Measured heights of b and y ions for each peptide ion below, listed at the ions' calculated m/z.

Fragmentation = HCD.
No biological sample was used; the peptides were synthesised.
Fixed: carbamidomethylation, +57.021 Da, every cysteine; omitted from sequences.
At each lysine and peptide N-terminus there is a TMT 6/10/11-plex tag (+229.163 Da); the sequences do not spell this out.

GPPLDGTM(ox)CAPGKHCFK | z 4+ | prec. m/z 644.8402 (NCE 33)
287.192 4 b1+
376.276 4 y1+
384.244 5 b2+
410.720 2 y4++
444.593 21 y7+++
468.272 4 y8+++
521.616 4 y9+++
523.344 4 y2+
570.628 7 y10+++
589.349 2 y5++
594.381 11 b4+
604.310 3 y11+++
617.860 6 y6++
623.318 11 y12+++
661.660 3 y13+++
666.387 100 y7++
683.375 7 y3+
701.905 19 y8++
709.408 14 b5+
764.056 2 y16+++
766.430 8 b6+
781.920 25 y9++
820.434 3 y4+
855.438 8 y10++
867.477 8 b7+
1014.513 3 b8+

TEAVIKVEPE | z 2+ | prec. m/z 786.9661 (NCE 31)
148.060 1 y1+
245.113 8 y2+
331.218 5 b1+
460.260 6 b2+
531.298 5 b3+
550.858 16 b6++
600.392 21 b7++
630.366 8 b4+
664.913 100 b8++
713.440 4 b9++
743.450 7 b5+
830.482 5 y5+
943.566 4 y6+
1042.635 3 y7+
1100.708 1 b6+
1113.672 2 y8+
1199.776 1 b7+
1328.819 2 b8+

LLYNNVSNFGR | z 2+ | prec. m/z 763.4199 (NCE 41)
175.119 39 y1+
232.140 11 y2+
343.254 100 b1+
379.209 13 y3+
456.338 67 b2+
493.252 10 y4+
580.284 15 y5+
619.402 29 b3+
679.352 10 y6+
733.445 41 b4+
793.395 10 y7+
847.488 42 b5+
907.438 13 y8+
946.556 6 b6+
1033.588 3 b7+
1070.501 16 y9+
1147.631 2 b8+
1183.585 18 y10+

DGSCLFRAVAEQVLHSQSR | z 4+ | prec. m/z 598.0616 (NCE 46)
175.119 49 y1+
262.151 14 y2+
307.654 14 y5++
345.197 30 b1+
390.210 15 y3+
402.219 9 b2+
477.242 100 y4+
489.251 18 b3+
533.271 39 b7++
568.790 26 b8++
614.300 72 y5+
618.324 45 b9++
649.281 34 b4+
653.842 41 b10++
718.364 64 b11++
727.385 55 y6+
762.365 41 b5+
782.393 19 b12++
826.453 7 y7+
909.434 16 b6+
1064.544 8 b17++
1065.535 4 b7+
1435.720 5 b11+

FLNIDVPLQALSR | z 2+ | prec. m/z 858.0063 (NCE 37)
175.119 35 y1+
262.151 9 y2+
375.235 6 y3+
377.239 100 b1+
446.272 9 y4+
490.323 41 b2+
574.331 6 y5+
604.366 50 b3+
717.450 12 b4+
784.468 38 y7+
832.477 94 b5+
883.536 85 y8+
931.545 44 b6+
998.563 18 y9+
1111.647 6 y10+
1141.682 6 b8+
1225.690 15 y11+
1338.774 12 y12+
1340.778 3 b10+

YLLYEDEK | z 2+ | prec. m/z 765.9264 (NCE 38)
376.276 39 y1+
393.234 100 b1+
505.318 74 y2+
506.318 92 b2+
619.402 51 b3+
749.388 18 y4+
782.465 14 b4+
911.508 11 b5+
912.451 30 y5+
1025.535 20 y6+
1026.535 27 b6+
1138.619 13 y7+
1155.577 5 b7+

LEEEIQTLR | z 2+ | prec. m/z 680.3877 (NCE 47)
175.119 100 y1+
288.203 15 y2+
343.254 25 b1+
389.251 7 y3+
472.297 26 b2+
517.309 4 y4+
601.339 33 b3+
630.393 10 y5+
730.382 63 b4+
759.436 5 y6+
843.466 12 b5+
888.479 5 y7+
971.525 3 b6+
1017.521 2 y8+

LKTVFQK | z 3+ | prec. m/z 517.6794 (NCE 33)
326.205 3 y3++
343.254 18 b1+
350.760 27 b2++
376.276 52 y1+
401.284 44 b3++
450.818 100 b4++
504.334 30 y2+
524.352 46 b5++
588.381 24 b6++
604.892 36 y6++
651.403 77 y3+
750.471 13 y4+
851.519 11 y5+
900.628 4 b4+

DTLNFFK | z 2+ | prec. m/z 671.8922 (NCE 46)
345.197 100 b1+
376.276 41 y1+
446.245 74 b2+
523.344 30 y2+
559.329 36 b3+
670.413 15 y3+
673.372 66 b4+
784.456 9 y4+
820.440 12 b5+
897.540 3 y5+
967.509 2 b6+
998.587 3 y6+